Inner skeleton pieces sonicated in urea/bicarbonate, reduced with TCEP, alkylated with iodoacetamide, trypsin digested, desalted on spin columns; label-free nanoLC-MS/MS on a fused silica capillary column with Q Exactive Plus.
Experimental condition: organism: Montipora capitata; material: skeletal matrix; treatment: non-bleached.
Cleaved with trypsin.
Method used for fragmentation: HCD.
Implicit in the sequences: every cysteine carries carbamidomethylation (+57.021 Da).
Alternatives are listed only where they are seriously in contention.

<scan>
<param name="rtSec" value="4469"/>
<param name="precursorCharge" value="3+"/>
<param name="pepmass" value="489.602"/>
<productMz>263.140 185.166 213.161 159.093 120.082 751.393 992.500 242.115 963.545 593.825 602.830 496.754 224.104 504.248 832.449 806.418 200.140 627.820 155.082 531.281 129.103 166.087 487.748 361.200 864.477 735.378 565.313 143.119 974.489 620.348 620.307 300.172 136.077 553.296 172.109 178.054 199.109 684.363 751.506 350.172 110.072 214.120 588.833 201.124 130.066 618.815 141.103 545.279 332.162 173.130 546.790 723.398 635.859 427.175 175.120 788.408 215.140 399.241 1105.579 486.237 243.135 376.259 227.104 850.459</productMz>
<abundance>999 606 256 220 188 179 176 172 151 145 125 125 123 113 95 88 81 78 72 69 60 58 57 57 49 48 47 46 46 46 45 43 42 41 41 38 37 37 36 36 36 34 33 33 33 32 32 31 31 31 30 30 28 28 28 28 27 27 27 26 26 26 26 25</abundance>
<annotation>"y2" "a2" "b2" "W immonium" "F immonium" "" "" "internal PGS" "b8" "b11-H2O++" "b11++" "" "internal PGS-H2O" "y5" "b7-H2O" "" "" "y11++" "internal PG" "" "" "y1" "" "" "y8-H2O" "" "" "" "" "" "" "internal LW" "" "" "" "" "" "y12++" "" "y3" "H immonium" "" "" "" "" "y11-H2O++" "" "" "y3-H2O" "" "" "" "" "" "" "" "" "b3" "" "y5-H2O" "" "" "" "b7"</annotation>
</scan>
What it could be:
1. VLWADKHIPGSPF (prob. 99%)
Modified residues: none | Calculated monoisotopic mass: 1465.7718 Da | Explained intensity: 66% | Cleavages seen: 8 of 12 | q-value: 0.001 | Precursor neutral mass: 1465.784 Da